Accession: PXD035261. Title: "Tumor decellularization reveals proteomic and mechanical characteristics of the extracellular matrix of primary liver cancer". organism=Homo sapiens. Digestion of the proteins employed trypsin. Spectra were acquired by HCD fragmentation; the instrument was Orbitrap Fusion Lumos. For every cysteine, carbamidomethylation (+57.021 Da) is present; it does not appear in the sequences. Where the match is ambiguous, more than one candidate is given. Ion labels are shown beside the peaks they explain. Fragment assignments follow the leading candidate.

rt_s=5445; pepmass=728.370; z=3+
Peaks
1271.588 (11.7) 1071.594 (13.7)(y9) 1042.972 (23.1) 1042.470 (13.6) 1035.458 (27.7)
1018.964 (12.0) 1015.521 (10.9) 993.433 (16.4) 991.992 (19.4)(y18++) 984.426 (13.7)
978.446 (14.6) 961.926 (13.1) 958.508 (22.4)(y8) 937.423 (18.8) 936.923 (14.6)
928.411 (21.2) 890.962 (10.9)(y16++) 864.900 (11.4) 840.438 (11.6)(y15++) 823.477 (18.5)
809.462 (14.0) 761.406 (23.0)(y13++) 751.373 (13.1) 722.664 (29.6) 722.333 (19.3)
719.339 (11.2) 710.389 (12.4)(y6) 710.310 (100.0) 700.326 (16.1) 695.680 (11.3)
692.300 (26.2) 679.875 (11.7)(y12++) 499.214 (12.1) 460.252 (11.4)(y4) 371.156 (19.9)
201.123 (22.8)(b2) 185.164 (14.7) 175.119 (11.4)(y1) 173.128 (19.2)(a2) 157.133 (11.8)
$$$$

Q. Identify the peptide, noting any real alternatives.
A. VTDSTSAYSSLLTFHLSTPR (0.99)